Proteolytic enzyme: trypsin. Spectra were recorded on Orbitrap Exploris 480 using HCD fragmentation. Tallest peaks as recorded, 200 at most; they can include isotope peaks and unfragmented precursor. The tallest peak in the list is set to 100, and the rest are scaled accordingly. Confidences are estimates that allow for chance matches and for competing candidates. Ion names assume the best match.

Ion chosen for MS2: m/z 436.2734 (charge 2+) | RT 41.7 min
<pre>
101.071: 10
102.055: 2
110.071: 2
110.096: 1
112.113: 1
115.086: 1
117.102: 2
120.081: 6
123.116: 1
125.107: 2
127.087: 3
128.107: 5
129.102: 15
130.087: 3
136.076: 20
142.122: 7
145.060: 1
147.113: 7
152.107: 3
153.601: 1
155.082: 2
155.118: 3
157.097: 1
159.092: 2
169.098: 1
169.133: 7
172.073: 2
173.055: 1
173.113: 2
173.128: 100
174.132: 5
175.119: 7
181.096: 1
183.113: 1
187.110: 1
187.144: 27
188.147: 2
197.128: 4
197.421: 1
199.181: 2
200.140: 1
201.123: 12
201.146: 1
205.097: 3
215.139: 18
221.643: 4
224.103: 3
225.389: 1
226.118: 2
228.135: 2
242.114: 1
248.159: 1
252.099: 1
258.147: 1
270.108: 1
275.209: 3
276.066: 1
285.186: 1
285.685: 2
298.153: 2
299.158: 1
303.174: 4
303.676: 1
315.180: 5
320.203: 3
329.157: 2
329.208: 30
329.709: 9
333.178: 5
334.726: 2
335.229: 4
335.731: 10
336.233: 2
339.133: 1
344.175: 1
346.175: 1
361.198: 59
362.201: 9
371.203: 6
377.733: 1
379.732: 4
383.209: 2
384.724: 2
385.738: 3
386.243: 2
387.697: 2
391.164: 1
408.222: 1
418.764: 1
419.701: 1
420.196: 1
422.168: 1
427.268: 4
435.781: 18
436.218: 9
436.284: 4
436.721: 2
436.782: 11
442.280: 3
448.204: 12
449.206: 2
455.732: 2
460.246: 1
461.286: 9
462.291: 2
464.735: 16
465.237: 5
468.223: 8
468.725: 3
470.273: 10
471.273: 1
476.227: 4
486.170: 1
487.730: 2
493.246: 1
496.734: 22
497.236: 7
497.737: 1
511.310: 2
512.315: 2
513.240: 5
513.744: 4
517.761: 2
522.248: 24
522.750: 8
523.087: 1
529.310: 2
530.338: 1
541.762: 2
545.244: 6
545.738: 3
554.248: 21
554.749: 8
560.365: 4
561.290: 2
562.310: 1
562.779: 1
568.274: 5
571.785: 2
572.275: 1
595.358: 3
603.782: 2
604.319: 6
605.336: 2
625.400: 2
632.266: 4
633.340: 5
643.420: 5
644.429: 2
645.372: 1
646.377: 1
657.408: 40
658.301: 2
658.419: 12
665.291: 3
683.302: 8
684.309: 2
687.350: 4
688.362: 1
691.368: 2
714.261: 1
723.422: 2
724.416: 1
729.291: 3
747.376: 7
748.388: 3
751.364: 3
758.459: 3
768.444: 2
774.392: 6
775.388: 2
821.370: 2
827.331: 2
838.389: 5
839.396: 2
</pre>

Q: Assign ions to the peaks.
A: 147.113 y1+ +K, 275.209 y2+ +K, 461.286 y3+ +W, 657.408 y5+ +PV, 329.208 y5++, 758.459 y6+ +T, 379.732 y6++, 215.139 b2+ +LT, 129.102 y1-H2O+, 130.087 y1-NH3+, 197.128 b2-H2O+, 187.144 a2+, 427.268 precursor-H2O++, 383.209 int. PVW, 159.092 imm(W), 188.147 a2+ M+1, 329.709 y5++ M+1, 462.291 y3+ M+1

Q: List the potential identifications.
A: LTPVWKK, probability 99%

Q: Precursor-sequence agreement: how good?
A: The expected m/z is 436.2736, making the error -0.5 ppm.

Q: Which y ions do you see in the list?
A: y1, y2, y3, y5 and y6.

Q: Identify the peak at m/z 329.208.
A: m/z 329.208 is labelled y5++, which refers to the last 5 residues (PVWKK), charge 2+.